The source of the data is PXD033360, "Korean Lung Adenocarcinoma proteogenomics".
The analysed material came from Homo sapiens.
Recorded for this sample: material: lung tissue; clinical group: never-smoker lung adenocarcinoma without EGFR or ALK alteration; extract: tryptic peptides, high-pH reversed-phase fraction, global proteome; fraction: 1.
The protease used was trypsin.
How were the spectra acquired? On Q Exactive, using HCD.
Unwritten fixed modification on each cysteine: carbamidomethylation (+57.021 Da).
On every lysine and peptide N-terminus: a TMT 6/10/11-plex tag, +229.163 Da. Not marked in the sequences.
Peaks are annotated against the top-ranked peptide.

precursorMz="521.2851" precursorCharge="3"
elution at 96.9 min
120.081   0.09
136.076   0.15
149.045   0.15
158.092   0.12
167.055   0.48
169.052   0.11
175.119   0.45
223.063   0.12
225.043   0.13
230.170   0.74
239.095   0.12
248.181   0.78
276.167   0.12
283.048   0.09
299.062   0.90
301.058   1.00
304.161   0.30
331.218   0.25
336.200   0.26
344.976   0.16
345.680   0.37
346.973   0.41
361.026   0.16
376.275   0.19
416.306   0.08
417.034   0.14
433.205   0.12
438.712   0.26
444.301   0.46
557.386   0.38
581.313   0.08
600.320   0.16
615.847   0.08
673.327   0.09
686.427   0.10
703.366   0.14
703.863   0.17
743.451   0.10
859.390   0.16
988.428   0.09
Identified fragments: {"158.092": "y1-NH3", "175.119": "y1", "230.170": "cleaved tag", "304.161": "y2", "331.218": "b1", "345.680": "y5(2+)", "416.306": "a2", "433.205": "y3", "438.712": "y7(2+)", "444.301": "b2", "557.386": "b3", "673.327": "y5-NH3", "686.427": "b4", "743.451": "b5", "859.390": "y7-NH3", "988.428": "y8-NH3"}
Proposed peptides: {"TLLEGETREER": "99%"}
Modifications: only the fixed ones
Error: +1.6 ppm
Bonds covered: 9 of 10
Protein's organism: Homo sapiens
Order taken from the database: T7-R8